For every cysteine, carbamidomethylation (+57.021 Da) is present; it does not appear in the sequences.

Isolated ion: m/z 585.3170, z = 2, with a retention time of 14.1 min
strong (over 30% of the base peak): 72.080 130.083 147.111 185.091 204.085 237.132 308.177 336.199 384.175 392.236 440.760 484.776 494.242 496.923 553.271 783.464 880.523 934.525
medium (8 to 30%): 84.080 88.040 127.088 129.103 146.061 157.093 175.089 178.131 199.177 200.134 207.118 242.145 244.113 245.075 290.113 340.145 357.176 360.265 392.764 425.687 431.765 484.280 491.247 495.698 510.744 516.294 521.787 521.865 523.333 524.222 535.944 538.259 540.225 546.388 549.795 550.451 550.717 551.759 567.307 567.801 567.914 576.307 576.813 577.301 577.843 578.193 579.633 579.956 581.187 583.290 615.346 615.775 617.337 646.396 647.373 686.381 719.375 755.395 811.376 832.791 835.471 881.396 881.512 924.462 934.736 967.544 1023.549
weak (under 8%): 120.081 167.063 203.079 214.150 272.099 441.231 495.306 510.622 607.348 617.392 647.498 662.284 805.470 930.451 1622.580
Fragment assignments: 147.111 is y1+, 646.396 is y6+, 783.464 is y7+, 392.236 is y7++, 880.523 is y8+, 440.760 is y8++, 967.544 is y9+, 484.280 is y9++, 549.795 is y10++, 203.079 is b2+, 290.113 is b3+, 524.222 is b5+, 811.376 is b8+, 924.462 is b9+, 130.083 is y1-NH3+, 431.765 is y8-H2O++, 272.099 is b3-H2O+, 175.089 is a2+, 576.307 is p-H2O++, 576.813 is p-NH3++, 72.080 is immonium V, 84.080 is immonium K-NH3
Peptide call: AMSPHSSLIVK
Probability correct: 0.99
Calculated mass: 1168.6274 Da | Precursor error: -6.8 ppm | Matched intensity: 26% | From protein: ADAM metallopeptidase domain 21 (LOC111770448, A0A3Q2HFC8) | Organism: Equus caballus | Observed mass: 1168.619 Da | Residues the ladder does not order: S6-L8

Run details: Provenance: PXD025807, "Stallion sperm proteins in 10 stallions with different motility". Sample organism: Equus caballus. Recorded for this sample: material: spermatozoa; method: reversed-phase UHPLC, positive ESI, Q-TOF, auto MS/MS, label-free. The protein sample was treated with trypsin for digestion. The fragmentation method was CID.